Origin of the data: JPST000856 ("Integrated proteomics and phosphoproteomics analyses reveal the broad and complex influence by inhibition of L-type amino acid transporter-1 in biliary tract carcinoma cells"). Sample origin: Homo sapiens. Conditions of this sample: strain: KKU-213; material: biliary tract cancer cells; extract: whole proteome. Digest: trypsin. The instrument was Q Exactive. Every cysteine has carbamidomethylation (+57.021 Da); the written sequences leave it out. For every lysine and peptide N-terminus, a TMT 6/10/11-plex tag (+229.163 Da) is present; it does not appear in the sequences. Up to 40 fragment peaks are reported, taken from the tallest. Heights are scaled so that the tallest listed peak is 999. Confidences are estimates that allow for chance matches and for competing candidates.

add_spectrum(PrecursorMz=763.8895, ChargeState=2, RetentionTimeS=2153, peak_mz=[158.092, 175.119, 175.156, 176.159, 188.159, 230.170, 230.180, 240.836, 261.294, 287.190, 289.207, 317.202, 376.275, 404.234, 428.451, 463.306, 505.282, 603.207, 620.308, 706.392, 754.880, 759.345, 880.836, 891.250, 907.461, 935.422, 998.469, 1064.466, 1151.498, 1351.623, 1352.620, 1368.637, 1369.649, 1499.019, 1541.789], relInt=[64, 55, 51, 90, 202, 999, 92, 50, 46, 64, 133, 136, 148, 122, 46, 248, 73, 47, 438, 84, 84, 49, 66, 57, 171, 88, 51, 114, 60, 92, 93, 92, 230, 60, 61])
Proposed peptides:
- SSTDSNNESK: confident, 99%
Elemental formula: C55[13C]8H105N15[15N]2O26; Precursor error: +1.2 ppm; Intensity explained: 64%; Backbone bonds with an ion: 8 of 9; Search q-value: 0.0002; From protein: Carboxypeptidase D (CPD, O75976); Taxon: Homo sapiens; Observed mass: 1525.764 Da
Assigned peaks: y1 at 376.275 | y2 at 463.306 | y4 at 706.392 | y6 at 907.461 | b1 at 317.202 | b2 at 404.234 | b3 at 505.282 | b4 at 620.308 | b7 at 935.422 | b8 at 1064.466 | b9 at 1151.498 | a1 at 289.207 | prec-H2O(2+) at 754.880 | whole tag at 230.170